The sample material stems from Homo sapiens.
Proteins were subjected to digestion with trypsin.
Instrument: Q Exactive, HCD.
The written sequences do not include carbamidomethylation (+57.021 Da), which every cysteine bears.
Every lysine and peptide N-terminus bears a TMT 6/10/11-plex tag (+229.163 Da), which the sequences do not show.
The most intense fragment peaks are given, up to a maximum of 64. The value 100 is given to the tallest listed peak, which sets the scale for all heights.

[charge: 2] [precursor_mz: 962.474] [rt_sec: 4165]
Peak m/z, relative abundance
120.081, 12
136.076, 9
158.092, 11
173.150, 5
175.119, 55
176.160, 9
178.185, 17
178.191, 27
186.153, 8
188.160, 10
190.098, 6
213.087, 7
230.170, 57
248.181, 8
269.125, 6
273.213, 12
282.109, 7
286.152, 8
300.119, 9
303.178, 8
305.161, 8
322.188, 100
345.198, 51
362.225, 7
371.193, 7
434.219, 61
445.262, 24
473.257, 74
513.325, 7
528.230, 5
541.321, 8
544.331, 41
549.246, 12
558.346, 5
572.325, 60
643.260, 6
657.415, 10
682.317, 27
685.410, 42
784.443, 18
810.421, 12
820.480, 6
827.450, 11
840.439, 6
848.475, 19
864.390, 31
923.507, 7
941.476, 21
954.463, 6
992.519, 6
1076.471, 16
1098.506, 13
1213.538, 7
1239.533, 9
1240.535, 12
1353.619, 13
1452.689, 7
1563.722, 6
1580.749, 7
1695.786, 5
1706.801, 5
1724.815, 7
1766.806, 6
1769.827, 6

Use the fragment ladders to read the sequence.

Precursor (2+) at m/z 962.474: neutral mass 1922.933 Da.

We read the y series from the C-terminus, starting from water plus a proton (19.018):
y1 175.119: +156.101 = R
y2 303.178: +128.059 = Q
y3 434.219: +131.041 = M
y4 549.246: +115.027 = D
y? 864.390: +315.144 = an unread stretch
y? 1076.471: +212.081 = maybe D + P; order not shown
y? 1239.533: +163.062 = Y
Going from the last y ion to the whole peptide (MH+): 684.41 = an unread stretch

b ladder, read from the N-terminal end, beginning with a proton (1.007):
b1 345.198: +344.191 = D with the terminal +229.16
b2 473.257: +128.059 = Q
b3 572.325: +99.068 = V
b4 685.410: +113.085 = L/I
b5 848.475: +163.065 = Y

Putting the steps together: DQVLY<gap 212.081><gap 315.144>DMQR. This is not a full sequence. I and L are not distinguished.

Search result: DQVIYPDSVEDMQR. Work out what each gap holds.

- PD: calculated 212.080, observed 212.081
- SVE: calculated 315.143, observed 315.144
Whole peptide: calculated 1922.925 Da, measured 1922.933.

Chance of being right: 0.99
Explained peaks: 136.076 Imm-Y; 158.092 y1-NH3; 175.119 y1; 213.087 int. PD; 230.170 cleaved tag; 282.109 int. PDS-H2O; 286.152 y2-NH3; 300.119 int. PDS; 303.178 y2; 345.198 b1; 434.219 y3; 445.262 a2; 473.257 b2; 528.230 int. PDSVE; 544.331 a3; 549.246 y4; 572.325 b3; 643.260 int. PDSVED; 657.415 a4; 685.410 b4; 820.480 a5; 848.475 b5; 864.390 y7; 1076.471 y9; 1239.533 y10; 1240.535 y10 isotope